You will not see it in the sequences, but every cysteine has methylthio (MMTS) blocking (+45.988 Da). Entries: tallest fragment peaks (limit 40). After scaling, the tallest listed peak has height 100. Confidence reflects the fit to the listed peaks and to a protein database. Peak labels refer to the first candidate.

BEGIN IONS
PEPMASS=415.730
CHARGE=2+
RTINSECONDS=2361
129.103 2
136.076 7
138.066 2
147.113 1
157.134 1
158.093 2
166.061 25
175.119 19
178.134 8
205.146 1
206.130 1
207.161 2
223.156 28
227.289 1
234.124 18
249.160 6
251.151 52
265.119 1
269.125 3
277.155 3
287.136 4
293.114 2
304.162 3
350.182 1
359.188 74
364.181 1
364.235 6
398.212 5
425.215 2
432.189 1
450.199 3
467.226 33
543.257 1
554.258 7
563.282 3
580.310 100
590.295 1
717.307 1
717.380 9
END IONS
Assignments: none
Top hit: unassigned
Neutral mass: 829.445 Da

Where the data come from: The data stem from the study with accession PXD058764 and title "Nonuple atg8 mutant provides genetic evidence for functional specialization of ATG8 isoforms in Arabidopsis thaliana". organism=Arabidopsis thaliana. Sample details: strain: Col-0; material: seedlings, 7-day-old; extract: streptavidin pull-down of biotinylated proteins, on-bead trypsin digest. Digestion of the proteins employed trypsin. Which instrument and fragmentation? Orbitrap Exploris 480 and HCD.